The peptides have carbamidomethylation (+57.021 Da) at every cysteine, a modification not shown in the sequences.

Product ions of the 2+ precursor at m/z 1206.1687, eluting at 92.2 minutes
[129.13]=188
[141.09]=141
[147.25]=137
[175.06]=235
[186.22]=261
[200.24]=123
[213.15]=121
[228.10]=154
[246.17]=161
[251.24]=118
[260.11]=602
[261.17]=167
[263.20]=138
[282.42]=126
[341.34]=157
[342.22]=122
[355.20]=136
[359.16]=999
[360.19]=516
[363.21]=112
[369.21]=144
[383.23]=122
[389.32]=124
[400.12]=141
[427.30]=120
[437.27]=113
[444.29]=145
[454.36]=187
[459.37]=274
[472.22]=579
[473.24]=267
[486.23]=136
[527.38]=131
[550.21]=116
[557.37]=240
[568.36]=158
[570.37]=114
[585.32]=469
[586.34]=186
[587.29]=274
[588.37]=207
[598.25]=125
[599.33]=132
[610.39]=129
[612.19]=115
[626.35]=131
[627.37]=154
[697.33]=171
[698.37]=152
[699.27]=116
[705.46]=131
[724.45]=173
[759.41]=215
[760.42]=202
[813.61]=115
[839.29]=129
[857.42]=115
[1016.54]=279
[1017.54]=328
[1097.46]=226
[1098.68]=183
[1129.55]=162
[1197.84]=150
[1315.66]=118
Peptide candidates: no peptide assigned
Precursor neutral mass: 2410.323 Da

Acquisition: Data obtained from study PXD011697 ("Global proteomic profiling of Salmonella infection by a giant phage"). The sample material stems from Salmonella phage SPN3US. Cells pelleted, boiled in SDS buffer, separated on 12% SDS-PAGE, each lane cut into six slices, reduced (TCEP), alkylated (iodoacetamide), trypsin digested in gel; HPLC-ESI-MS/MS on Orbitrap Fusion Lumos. Proteolysis was carried out with trypsin. Recorded on Orbitrap Fusion Lumos. Expect fragment mass errors of up to 0.5 m/z.